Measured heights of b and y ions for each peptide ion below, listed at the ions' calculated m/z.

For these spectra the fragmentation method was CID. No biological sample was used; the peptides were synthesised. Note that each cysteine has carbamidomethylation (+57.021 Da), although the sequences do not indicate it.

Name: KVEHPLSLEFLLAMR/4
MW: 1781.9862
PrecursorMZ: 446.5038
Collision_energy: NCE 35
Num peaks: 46
153.583 1 y2++
175.119 2 y1
179.110 1 b3++
189.102 1 y3++
197.780 1 b5+++
228.171 1 b2
235.475 1 b6+++
245.644 20 y4++
264.485 1 b7+++
296.166 1 b5++
302.180 7 b8+++
302.186 7 y5++
306.159 13 y2
345.194 1 b9+++
352.708 1 b6++
357.213 1 b3
375.720 6 y6++
377.197 47 y3
394.217 4 b10+++
396.224 1 b7++
431.912 66 b11+++
440.241 10 y7++
452.766 1 b8++
469.606 46 b12+++
476.267 1 y12+++
490.281 50 y4
493.285 19 b13+++
494.272 2 b4
517.287 16 b9++
536.965 2 b14+++
540.299 2 y9++
552.304 1 y14+++
590.822 57 b10++
591.325 69 b5
596.842 1 y10++
603.365 3 y5
645.368 1 y11++
647.364 100 b11++
703.906 6 b12++
704.409 6 b6
713.897 1 y12++
739.424 1 b13++
750.433 1 y6
778.419 1 y13++
791.441 1 b7
1033.568 1 b9

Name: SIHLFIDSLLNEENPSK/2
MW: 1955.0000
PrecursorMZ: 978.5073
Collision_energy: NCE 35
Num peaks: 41
331.198 18 y3
338.182 25 b3
445.241 16 y4
451.266 33 b4
457.243 1 b8++
522.272 1 y9++
570.327 6 b10++
574.283 11 y5
598.335 35 b5
623.302 1 y11++
627.348 3 b11++
679.844 1 y12++
703.326 13 y6
711.419 34 b6
753.378 1 y13++
756.391 1 b13++
809.920 2 y14++
813.412 1 b14++
817.369 57 y7
826.446 45 b7
861.938 2 b15++
878.449 100 y15++
905.455 9 b16++
913.478 22 b8
930.453 56 y8
934.991 2 y16++
1026.562 25 b9
1043.537 18 y9
1130.569 55 y10
1139.646 46 b10
1245.596 74 y11
1253.689 10 b11
1358.680 60 y12
1382.731 12 b12
1505.748 69 y13
1511.774 22 b13
1618.832 24 y14
1625.817 29 b14
1722.870 1 b15
1755.891 1 y15
1809.902 1 b16

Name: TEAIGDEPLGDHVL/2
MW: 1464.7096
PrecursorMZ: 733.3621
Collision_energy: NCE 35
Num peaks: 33
231.098 11 b2
231.170 11 y2
302.135 26 b3
368.229 2 y3
375.711 1 y7++
415.219 12 b4
440.232 1 y8++
472.240 2 b5
483.256 1 y4
497.746 1 y9++
526.256 2 y10++
540.278 10 y5
582.798 10 y11++
587.267 8 b6
618.281 24 b12++
618.317 24 y12++
653.362 5 y6
667.815 15 b13++
682.838 1 y13++
716.310 13 b7
750.414 36 y7
813.362 1 b8
879.457 17 y8
926.447 7 b9
983.468 1 b10
994.484 16 y9
1051.505 100 y10
1098.495 2 b11
1164.589 19 y11
1235.554 15 b12
1235.627 15 y12
1334.622 1 b13
1364.669 1 y13

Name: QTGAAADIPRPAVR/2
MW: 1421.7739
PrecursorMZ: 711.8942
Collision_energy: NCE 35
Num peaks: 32
230.114 1 b2
274.187 1 y2
287.135 1 b3
345.224 1 y3
358.172 3 b4
404.761 100 y7++
429.209 3 b5
442.277 20 y4
462.275 4 y8++
491.259 1 b10++
497.793 2 y9++
500.246 3 b6
533.312 4 y10++
568.830 3 y11++
575.304 1 b12++
597.341 39 y12++
598.378 17 y5
615.273 28 b7
695.431 32 y6
728.357 3 b8
808.515 83 y7
825.410 15 b9
923.542 4 y8
981.511 6 b10
994.579 3 y9
1065.616 2 y10
1078.564 1 b11
1136.653 1 y11
1149.601 1 b12
1193.675 1 y12
1248.670 11 b13
1294.723 1 y13

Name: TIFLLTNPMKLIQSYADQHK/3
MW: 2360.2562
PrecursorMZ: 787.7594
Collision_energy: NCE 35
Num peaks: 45
264.132 1 y4++
284.172 5 y2
362.207 15 b3
381.182 3 y6++
412.230 11 y3
424.698 13 y7++
475.292 14 b4
488.728 9 y8++
527.257 16 y4
545.270 5 y9++
580.331 38 b10++
588.376 12 b5
598.294 30 y5
601.812 7 y10++
636.873 13 b11++
665.859 26 y11++
689.423 13 b6
693.415 16 b12++
731.380 19 y12++
757.444 8 b13++
761.358 42 y6
779.906 38 y13++
803.466 8 b7
836.927 40 y14++
848.390 62 y7
882.492 4 b15++
887.451 100 y15++
900.519 3 b8
943.993 71 y16++
975.524 2 b17++
976.448 62 y8
1031.559 15 b9
1039.553 2 b18++
1089.532 11 y9
1108.083 21 b19++
1130.612 3 y19++
1159.654 20 b10
1202.616 11 y10
1272.738 44 b11
1330.711 3 y11
1385.823 24 b12
1461.752 1 y12
1513.881 3 b13
1558.805 1 y13
1600.913 2 b14

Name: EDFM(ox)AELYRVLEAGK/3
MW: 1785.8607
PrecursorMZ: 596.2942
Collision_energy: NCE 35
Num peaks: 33
204.134 1 y2
245.077 1 b2
259.153 1 y5++
275.171 5 y3
308.687 1 y6++
386.737 16 y7++
392.145 1 b3
404.214 13 y4
468.269 25 y8++
517.298 10 y5
524.811 49 y9++
539.181 1 b4
586.258 1 b9++
589.332 41 y10++
610.218 1 b5
616.366 6 y6
624.851 100 y11++
635.792 1 b10++
692.334 1 b11++
698.369 22 y12++
739.260 1 b6
756.856 2 b12++
771.903 14 y13++
792.374 1 b13++
820.885 1 b14++
852.344 1 b7
935.531 1 y8
1015.408 1 b8
1048.615 1 y9
1171.509 1 b9
1177.658 1 y10
1248.695 1 y11
1383.661 1 b11

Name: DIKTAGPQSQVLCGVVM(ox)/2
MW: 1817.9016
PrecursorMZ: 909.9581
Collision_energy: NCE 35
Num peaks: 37
265.122 14 y2
357.213 3 b3
364.190 2 y3
406.219 1 b8++
421.212 10 y4
458.261 6 b4
529.298 23 b5
563.299 3 b11++
581.242 34 y5
586.320 11 b6
619.841 1 b12++
683.372 1 b7
694.326 39 y6
699.856 2 b13++
728.367 4 b14++
777.901 42 b15++
793.395 19 y7
795.903 44 y15++
811.431 13 b8
827.435 100 b16++
852.445 23 y16++
898.463 11 b9
921.453 3 y8
1008.485 14 y9
1026.521 17 b10
1125.590 41 b11
1136.544 2 y10
1233.597 21 y11
1238.674 50 b12
1290.618 33 y12
1361.655 9 y13
1398.705 23 b13
1455.726 4 b14
1462.703 15 y14
1554.794 56 b15
1590.798 1 y15
1653.863 8 b16

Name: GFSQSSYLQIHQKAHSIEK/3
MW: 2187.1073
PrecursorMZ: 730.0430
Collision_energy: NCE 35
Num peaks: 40
205.097 1 b2
276.155 1 y2
292.129 4 b3
307.169 1 y5++
389.239 1 y3
420.188 2 b4
470.764 2 y8++
476.271 3 y4
507.220 3 b5
539.294 5 y9++
594.252 2 b6
595.836 5 y10++
613.330 4 y5
624.804 12 b11++
659.865 8 y11++
684.367 9 y6
688.833 7 b12++
716.407 17 y12++
752.881 1 b13++
757.315 1 b7
788.399 3 b14++
797.939 17 y13++
812.462 3 y7
841.455 51 y14++
870.399 1 b8
884.971 100 y15++
900.445 2 b16++
940.521 18 y8
949.000 40 y16++
992.516 81 y17++
998.458 2 b9
1021.508 7 b18++
1077.580 1 y9
1111.542 2 b10
1190.664 1 y10
1248.601 1 b11
1318.723 1 y11
1376.659 1 b12
1504.754 1 b13
1575.791 1 b14

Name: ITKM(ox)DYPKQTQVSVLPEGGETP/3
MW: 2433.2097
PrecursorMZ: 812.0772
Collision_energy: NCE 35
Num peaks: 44
343.234 1 b3
346.161 1 y3
403.182 1 y4
433.210 1 b7++
460.204 1 y5
490.269 1 b4
497.257 1 b8++
561.287 1 b9++
589.246 1 y6
605.296 3 b5
611.810 1 b10++
675.840 5 b11++
686.299 18 y7
725.374 19 b12++
768.360 24 b6
785.410 1 y15++
799.383 8 y8
818.424 9 b14++
833.936 1 y16++
874.966 78 b15++
898.452 1 y9
915.468 2 y17++
972.981 1 y18++
985.484 4 y10
988.014 6 b17++
993.507 1 b8
1016.525 4 b18++
1045.035 5 b19++
1046.499 2 y19++
1084.552 1 y11
1109.557 43 b20++
1110.546 25 y20++
1121.566 1 b9
1160.080 100 b21++
1161.070 64 y21++
1212.611 1 y12
1222.614 1 b10
1313.658 1 y13
1350.672 1 b11
1441.717 1 y14
1449.741 1 b12
1536.773 1 b13
1635.841 1 b14
1748.925 1 b15

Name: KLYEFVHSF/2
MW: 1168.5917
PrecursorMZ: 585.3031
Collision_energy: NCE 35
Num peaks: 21
166.086 1 y1
242.186 3 b2
245.126 1 y4++
253.118 8 y2
341.184 7 b5++
383.182 1 y6++
390.177 14 y3
405.250 2 b3
459.248 18 b7++
489.246 9 y4
502.764 100 b8++
521.256 7 y8++
534.292 4 b4
636.314 6 y5
681.361 3 b5
765.357 8 y6
780.429 16 b6
917.488 13 b7
928.420 15 y7
1004.520 11 b8
1041.504 16 y8